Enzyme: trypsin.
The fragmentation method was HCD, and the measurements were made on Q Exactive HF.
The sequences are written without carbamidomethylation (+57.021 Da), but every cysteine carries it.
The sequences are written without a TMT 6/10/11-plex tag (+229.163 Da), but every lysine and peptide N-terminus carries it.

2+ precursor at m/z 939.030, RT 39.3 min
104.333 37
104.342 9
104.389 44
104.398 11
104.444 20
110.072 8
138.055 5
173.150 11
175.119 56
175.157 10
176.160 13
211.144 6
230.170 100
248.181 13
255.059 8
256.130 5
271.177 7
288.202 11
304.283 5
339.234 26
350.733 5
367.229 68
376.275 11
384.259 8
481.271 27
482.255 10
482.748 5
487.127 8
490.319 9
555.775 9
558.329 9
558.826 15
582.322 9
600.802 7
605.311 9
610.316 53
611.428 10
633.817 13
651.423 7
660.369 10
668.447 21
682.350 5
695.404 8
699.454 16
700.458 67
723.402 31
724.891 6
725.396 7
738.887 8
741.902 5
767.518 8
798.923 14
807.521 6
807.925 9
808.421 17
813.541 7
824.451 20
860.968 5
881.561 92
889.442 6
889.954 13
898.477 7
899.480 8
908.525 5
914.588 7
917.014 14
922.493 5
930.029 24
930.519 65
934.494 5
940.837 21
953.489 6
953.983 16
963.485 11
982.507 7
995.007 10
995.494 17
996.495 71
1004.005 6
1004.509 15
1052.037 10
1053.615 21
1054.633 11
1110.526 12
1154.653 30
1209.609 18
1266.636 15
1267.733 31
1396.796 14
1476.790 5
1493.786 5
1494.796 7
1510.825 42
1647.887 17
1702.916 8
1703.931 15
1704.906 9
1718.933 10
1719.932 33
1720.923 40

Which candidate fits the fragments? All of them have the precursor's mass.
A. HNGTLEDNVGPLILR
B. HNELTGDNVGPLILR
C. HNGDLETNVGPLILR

B fits best. The counts of b and y ions that match are 22 for A, 28 for B and 22 for C.

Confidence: confident
Annotated peaks: {"tag ion": 230.170, "y8": 881.561, "b7": 996.495, "b1": 367.229, "parent-NH3^2": 930.519, "y1": 175.119, "b3": 610.316, "y14": 1510.825, "y12": 1267.733, "b4": 723.402, "y11": 1154.653, "b2": 481.271, "a1": 339.234, "parent-H2O^2": 930.029, "y6": 668.447, "y10": 1053.615, "b5": 824.451, "b9": 1209.609, "b14 iso1": 1703.931, "b10": 1266.636, "y13": 1396.796, "b10^2": 633.817, "b8": 1110.526, "y2": 288.202, "y5": 611.428, "b8^2": 555.775, "a3": 582.322, "b9^2": 605.311, "y7": 767.518, "b12^2": 738.887, "y7^2": 384.259, "a4": 695.404, "b14": 1702.916, "Imm-H": 110.072, "y2-NH3": 271.177, "y14-NH3 iso1": 1494.796, "y6-NH3": 651.423, "int(PL)": 211.144, "b11^2": 682.350, "y14-NH3": 1493.786, "b12": 1476.790}